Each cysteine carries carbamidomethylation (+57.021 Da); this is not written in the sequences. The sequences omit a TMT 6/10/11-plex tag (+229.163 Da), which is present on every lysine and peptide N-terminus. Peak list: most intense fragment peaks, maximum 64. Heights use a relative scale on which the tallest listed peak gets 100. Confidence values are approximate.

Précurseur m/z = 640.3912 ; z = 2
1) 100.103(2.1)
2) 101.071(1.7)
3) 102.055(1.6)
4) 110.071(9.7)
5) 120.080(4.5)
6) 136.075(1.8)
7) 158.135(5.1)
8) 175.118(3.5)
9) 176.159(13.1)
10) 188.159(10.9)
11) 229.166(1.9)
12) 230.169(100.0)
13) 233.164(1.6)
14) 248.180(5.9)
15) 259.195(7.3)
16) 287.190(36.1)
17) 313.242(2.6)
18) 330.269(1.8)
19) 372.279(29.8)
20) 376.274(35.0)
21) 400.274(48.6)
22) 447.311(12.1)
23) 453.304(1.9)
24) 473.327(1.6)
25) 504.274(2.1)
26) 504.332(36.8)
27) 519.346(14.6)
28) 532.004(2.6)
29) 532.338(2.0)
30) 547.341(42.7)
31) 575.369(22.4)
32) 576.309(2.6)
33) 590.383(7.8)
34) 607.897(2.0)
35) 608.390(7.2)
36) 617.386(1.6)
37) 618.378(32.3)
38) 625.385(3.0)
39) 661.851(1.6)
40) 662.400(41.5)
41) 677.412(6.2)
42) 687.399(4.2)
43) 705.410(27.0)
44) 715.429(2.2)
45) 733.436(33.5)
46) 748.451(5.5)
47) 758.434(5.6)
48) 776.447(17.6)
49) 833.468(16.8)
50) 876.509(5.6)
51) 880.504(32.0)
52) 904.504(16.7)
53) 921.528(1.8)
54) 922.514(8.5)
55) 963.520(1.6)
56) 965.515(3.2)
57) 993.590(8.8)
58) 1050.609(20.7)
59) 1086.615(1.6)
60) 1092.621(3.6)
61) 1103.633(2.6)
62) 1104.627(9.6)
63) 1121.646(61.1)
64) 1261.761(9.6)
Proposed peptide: GLFASAGAK [99%]
Formula: C53[13C]8H100N12[15N]2O15
Calculated mass: 1278.7702 Da
Bond coverage: 8 of 8
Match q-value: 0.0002
Protein match: MACPF domain-containing protein (NEMVEDRAFT_v1g196264, A7RF42)
Protein positions: 260-268
Protein's organism: Nematostella vectensis
Residues whose order the peaks leave open: none
Fragment matches:
120.080	Imm-F
230.169	cleaved tag
259.195	a1
287.190	b1
372.279	a2
376.274	y1
400.274	b2
447.311	y2
504.332	y3
519.346	a3
547.341	b3
575.369	y4
590.383	a4
618.378	b4
662.400	y5
677.412	a5
687.399	b5-H2O
705.410	b5
715.429	y6-H2O
733.436	y6
748.451	a6
758.434	b6-H2O
776.447	b6
833.468	b7
876.509	a8
880.504	y7
904.504	b8
993.590	y8

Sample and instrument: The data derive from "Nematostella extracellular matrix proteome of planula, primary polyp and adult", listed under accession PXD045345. Taxon: Nematostella vectensis. Proteolysis: trypsin. The instrument in this experiment was Q Exactive.